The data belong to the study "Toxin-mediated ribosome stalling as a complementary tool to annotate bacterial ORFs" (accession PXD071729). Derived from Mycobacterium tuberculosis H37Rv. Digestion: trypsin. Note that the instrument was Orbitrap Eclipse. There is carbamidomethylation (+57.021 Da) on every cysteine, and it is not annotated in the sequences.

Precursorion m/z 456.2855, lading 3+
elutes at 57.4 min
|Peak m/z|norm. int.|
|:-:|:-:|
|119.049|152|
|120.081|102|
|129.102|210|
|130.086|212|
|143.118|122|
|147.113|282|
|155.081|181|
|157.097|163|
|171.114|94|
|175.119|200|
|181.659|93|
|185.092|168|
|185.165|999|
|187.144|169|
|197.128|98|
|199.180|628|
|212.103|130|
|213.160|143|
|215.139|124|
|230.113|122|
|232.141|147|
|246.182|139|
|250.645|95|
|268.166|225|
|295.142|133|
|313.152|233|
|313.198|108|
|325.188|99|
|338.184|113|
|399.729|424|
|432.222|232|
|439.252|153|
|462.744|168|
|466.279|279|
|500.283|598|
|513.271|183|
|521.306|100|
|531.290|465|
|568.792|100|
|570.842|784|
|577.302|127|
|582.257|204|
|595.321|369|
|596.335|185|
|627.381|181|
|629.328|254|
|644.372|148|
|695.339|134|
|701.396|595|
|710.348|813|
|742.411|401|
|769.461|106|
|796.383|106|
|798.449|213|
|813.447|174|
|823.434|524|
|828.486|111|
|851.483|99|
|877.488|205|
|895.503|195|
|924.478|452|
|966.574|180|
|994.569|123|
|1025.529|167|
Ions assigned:
  147.11 y1 +K
  246.18 y2 +V
  828.49 y8
  521.31 y10^2 +GR
  570.84 y11^2 +V
  627.38 y12^2 +I
  129.10 y1-H2O
  130.09 y1-NH3
  966.57 y9-H2O
  199.18 a2
Top candidate: LIVGRPVSPTTVK (0.99)
Modifications: none | Calculated monoisotopic mass: 1365.8344 Da | Error: +0.2 ppm | Explained intensity: 19% | Backbone bonds with an ion: 6 of 12 | Organism: Mycobacterium tuberculosis | Measured neutral mass: 1365.835 Da | Residues the ladder does not order: G4-R5, P6-T11
Probable co-eluting peptide: LPGIVAEGR, charge 2, m/z 456.27; its peaks: y1 175.12, y2 232.14, b3 268.17, y4 432.22, y5 531.29, y6 644.37, y7 701.40, y8 798.45